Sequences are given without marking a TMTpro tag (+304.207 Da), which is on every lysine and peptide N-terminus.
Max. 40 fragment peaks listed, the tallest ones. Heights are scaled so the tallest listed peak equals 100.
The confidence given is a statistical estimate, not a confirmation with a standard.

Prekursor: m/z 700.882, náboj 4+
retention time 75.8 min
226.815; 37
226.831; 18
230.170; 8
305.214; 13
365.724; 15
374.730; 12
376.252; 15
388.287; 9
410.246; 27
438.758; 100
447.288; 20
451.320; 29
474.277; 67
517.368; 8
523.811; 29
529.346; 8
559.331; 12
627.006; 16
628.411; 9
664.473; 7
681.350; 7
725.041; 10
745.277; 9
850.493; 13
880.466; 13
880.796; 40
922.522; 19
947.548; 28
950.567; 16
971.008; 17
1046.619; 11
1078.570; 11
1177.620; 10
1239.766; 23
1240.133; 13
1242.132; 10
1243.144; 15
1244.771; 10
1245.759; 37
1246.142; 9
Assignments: 529.346 -> y5, 628.411 -> y6, 922.522 -> y8, 1078.570 -> y17^2, 1177.620 -> y19^2, 376.252 -> b1, 447.288 -> b2, 305.214 -> cleaved tag
ID: AAPTPAKPMGPNDYMVIGLAR plus a sodium ion in place of a proton (+21.982 Da), site not determined
How sure: uncertain
Close rivals: none in contention

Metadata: Digestion of the proteins employed trypsin. The measurements were made on Orbitrap Fusion Lumos.